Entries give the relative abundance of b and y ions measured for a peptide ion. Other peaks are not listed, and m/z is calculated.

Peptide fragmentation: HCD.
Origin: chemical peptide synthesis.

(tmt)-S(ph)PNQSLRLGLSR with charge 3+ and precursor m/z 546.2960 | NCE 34
mz 175.119 intensity 29 [y1]
mz 262.151 intensity 3 [y2]
mz 273.174 intensity 2 [y5 2+]
mz 351.224 intensity 3 [y6 2+]
mz 375.235 intensity 2 [y3]
mz 397.169 intensity 31 [b1]
mz 407.767 intensity 5 [y7 2+]
mz 432.257 intensity 14 [y4]
mz 451.283 intensity 6 [y8 2+]
mz 515.312 intensity 12 [y9 2+]
mz 545.341 intensity 20 [y5]
mz 572.333 intensity 2 [y10 2+]
mz 608.264 intensity 8 [b3]
mz 620.860 intensity 100 [y11 2+]
mz 631.826 intensity 2 [b9 2+]
mz 688.368 intensity 4 [b10 2+]
mz 731.884 intensity 4 [b11 2+]
mz 736.323 intensity 3 [b4]

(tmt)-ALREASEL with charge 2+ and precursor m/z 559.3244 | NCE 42
mz 132.102 intensity 70 [y1]
mz 261.145 intensity 5 [y2]
mz 301.207 intensity 77 [b1]
mz 350.221 intensity 49 [b4 2+]
mz 385.740 intensity 26 [b5 2+]
mz 414.291 intensity 91 [b2]
mz 429.256 intensity 47 [b6 2+]
mz 493.777 intensity 100 [b7 2+]
mz 570.393 intensity 7 [b3]
mz 704.357 intensity 26 [y6]
mz 817.441 intensity 23 [y7]

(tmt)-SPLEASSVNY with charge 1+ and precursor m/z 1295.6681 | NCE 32
mz 296.124 intensity 3 [y2]
mz 317.202 intensity 54 [b1]
mz 414.255 intensity 2 [b2]
mz 527.339 intensity 29 [b3]
mz 656.382 intensity 100 [b4]
mz 727.419 intensity 60 [b5]
mz 814.451 intensity 52 [b6]
mz 901.483 intensity 70 [b7]
mz 979.473 intensity 11 [y9]
mz 1000.551 intensity 33 [b8]
mz 1114.594 intensity 36 [b9]

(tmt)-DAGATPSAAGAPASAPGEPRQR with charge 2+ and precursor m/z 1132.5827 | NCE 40
mz 175.119 intensity 22 [y1]
mz 303.178 intensity 9 [y2]
mz 345.197 intensity 55 [b1]
mz 416.234 intensity 33 [b2]
mz 473.256 intensity 64 [b3]
mz 544.293 intensity 100 [b4]
mz 556.331 intensity 69 [y4]
mz 645.341 intensity 75 [b5]
mz 810.416 intensity 9 [y17 2+]
mz 829.425 intensity 21 [b7]
mz 839.448 intensity 13 [y7]
mz 900.462 intensity 21 [b8]
mz 910.485 intensity 9 [y8]
mz 960.488 intensity 51 [y21 2+]
mz 971.500 intensity 21 [b9]
mz 1028.521 intensity 29 [b10]
mz 1099.558 intensity 31 [b11]
mz 1165.607 intensity 19 [y11]
mz 1293.666 intensity 10 [y13]

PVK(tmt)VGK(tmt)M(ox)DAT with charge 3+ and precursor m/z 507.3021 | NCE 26
mz 120.066 intensity 9 [y1]
mz 197.128 intensity 26 [b2]
mz 277.697 intensity 100 [b3 2+]
mz 327.231 intensity 36 [b4 2+]
mz 483.760 intensity 18 [y7 2+]
mz 534.371 intensity 32 [b6 2+]
mz 554.386 intensity 33 [b3]
mz 653.455 intensity 14 [b4]
mz 662.389 intensity 100 [y8 2+]
mz 711.923 intensity 25 [y9 2+]
mz 810.423 intensity 13 [y5]
mz 867.444 intensity 78 [y6]
mz 966.513 intensity 22 [y7]

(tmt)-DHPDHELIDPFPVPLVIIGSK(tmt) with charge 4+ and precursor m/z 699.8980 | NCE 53
mz 345.197 intensity 34 [b1]
mz 347.672 intensity 11 [b4 2+]
mz 376.276 intensity 15 [y1]
mz 416.201 intensity 55 [b5 2+]
mz 434.549 intensity 2 [b9 3+]
mz 463.308 intensity 15 [y2]
mz 480.722 intensity 100 [b6 2+]
mz 482.256 intensity 46 [b2]
mz 520.329 intensity 45 [y3]
mz 537.264 intensity 37 [b7 2+]
mz 579.309 intensity 2 [b3]
mz 593.806 intensity 5 [b8 2+]
mz 633.413 intensity 16 [y4]
mz 651.320 intensity 32 [b9 2+]
mz 694.336 intensity 36 [b4]
mz 699.846 intensity 2 [b10 2+]
mz 746.497 intensity 5 [y5]
mz 831.395 intensity 5 [b5]
mz 845.566 intensity 1 [y6]
mz 960.437 intensity 5 [b6]
mz 1073.521 intensity 3 [b7]
mz 1186.605 intensity 1 [b8]
mz 1301.632 intensity 3 [b9]

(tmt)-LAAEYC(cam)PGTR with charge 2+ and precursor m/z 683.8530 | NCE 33
mz 175.119 intensity 61 [y1]
mz 276.167 intensity 4 [y2]
mz 333.188 intensity 2 [y3]
mz 343.254 intensity 100 [b1]
mz 414.291 intensity 54 [b2]
mz 430.241 intensity 42 [y4]
mz 485.328 intensity 31 [b3]
mz 590.271 intensity 12 [y5]
mz 614.371 intensity 76 [b4]
mz 753.335 intensity 44 [y6]
mz 777.434 intensity 42 [b5]
mz 882.377 intensity 15 [y7]
mz 937.465 intensity 43 [b6]
mz 953.415 intensity 25 [y8]
mz 1024.452 intensity 57 [y9]
mz 1091.539 intensity 6 [b8]
mz 1192.587 intensity 8 [b9]

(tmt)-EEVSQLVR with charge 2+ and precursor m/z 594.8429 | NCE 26
mz 175.119 intensity 100 [y1]
mz 274.187 intensity 7 [y2]
mz 359.213 intensity 23 [b1]
mz 387.271 intensity 4 [y3]
mz 488.255 intensity 32 [b2]
mz 515.330 intensity 3 [y4]
mz 587.324 intensity 15 [b3]
mz 602.362 intensity 6 [y5]
mz 674.356 intensity 5 [b4]
mz 701.430 intensity 19 [y6]
mz 802.414 intensity 28 [b5]
mz 830.473 intensity 14 [y7]
mz 915.498 intensity 31 [b6]
mz 1014.567 intensity 35 [b7]

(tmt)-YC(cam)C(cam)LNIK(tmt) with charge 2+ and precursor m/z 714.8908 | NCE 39
mz 376.276 intensity 100 [y1]
mz 393.234 intensity 55 [b1]
mz 489.360 intensity 34 [y2]
mz 553.264 intensity 25 [b2]
mz 603.403 intensity 35 [y3]
mz 713.295 intensity 29 [b3]
mz 716.487 intensity 17 [y4]
mz 826.379 intensity 22 [b4]
mz 876.517 intensity 13 [y5]
mz 940.422 intensity 48 [b5]
mz 1036.548 intensity 20 [y6]
mz 1053.506 intensity 17 [b6]

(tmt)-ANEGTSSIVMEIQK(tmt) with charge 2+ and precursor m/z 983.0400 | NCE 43
mz 301.207 intensity 81 [b1]
mz 376.276 intensity 100 [y1]
mz 415.250 intensity 74 [b2]
mz 504.334 intensity 69 [y2]
mz 544.293 intensity 62 [b3]
mz 601.314 intensity 43 [b4]
mz 617.418 intensity 41 [y3]
mz 702.362 intensity 34 [b5]
mz 746.461 intensity 16 [y4]
mz 789.394 intensity 41 [b6]
mz 876.426 intensity 90 [b7]
mz 976.570 intensity 12 [y6]
mz 989.510 intensity 53 [b8]
mz 1088.578 intensity 42 [b9]
mz 1176.686 intensity 3 [y8]
mz 1219.619 intensity 13 [b10]
mz 1263.718 intensity 3 [y9]
mz 1348.662 intensity 13 [b11]
mz 1461.746 intensity 2 [b12]

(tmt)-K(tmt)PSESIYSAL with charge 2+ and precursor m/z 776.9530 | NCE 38
mz 132.102 intensity 7 [y1]
mz 203.139 intensity 9 [y2]
mz 290.171 intensity 3 [y3]
mz 453.234 intensity 1 [y4]
mz 494.297 intensity 100 [b5 2+]
mz 550.839 intensity 72 [b6 2+]
mz 587.428 intensity 27 [b1]
mz 632.371 intensity 42 [b7 2+]
mz 675.887 intensity 25 [b8 2+]
mz 711.406 intensity 4 [b9 2+]
mz 900.555 intensity 4 [b4]
mz 987.588 intensity 10 [b5]
mz 1100.672 intensity 6 [b6]
mz 1263.735 intensity 2 [b7]

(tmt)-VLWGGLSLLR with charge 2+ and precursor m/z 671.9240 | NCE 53
mz 175.119 intensity 87 [y1]
mz 288.203 intensity 13 [y2]
mz 329.239 intensity 100 [b1]
mz 401.287 intensity 3 [y3]
mz 442.323 intensity 53 [b2]
mz 488.319 intensity 4 [y4]
mz 601.403 intensity 3 [y5]
mz 628.402 intensity 11 [b3]
mz 658.425 intensity 2 [y6]
mz 685.423 intensity 18 [b4]
mz 715.446 intensity 7 [y7]
mz 742.445 intensity 36 [b5]
mz 855.529 intensity 6 [b6]
mz 901.525 intensity 3 [y8]
mz 942.561 intensity 3 [b7]
mz 1014.609 intensity 2 [y9]